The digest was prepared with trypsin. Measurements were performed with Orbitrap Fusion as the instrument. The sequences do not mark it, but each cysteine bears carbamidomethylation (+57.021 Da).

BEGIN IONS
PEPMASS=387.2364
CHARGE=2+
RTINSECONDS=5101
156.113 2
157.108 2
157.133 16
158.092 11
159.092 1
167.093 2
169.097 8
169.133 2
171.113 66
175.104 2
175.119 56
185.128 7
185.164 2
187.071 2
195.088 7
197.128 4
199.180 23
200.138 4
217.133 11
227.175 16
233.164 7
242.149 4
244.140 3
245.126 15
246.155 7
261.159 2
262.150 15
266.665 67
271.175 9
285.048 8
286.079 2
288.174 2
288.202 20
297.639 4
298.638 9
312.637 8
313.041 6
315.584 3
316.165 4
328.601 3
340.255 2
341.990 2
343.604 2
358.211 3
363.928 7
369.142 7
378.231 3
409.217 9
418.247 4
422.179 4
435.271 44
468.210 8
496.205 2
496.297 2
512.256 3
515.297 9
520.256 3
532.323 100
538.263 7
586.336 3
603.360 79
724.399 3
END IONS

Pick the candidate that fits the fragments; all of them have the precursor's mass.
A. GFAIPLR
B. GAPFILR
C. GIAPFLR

Choice C (GIAPFLR). How many b and y ions does each candidate match? 2 for A, 2 for B and 8 for C.

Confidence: confident
Peak annotations:
mz,ion
157.108,y1-H2O
157.133,internal IA-CO
158.092,y1-NH3
169.097,internal AP
171.113,b2
175.119,y1
185.128,internal IA
217.133,internal PF-CO
233.164,internal FL-CO
242.149,b3
245.126,internal PF
261.159,internal FL
266.665,y4(2+)
271.175,y2-NH3
288.202,y2
316.165,internal APF
358.211,internal PFL
378.231,precursor-H2O(2+)
418.247,y3-NH3
435.271,y3
515.297,y4-NH3
532.323,y4
586.336,y5-NH3
603.360,y5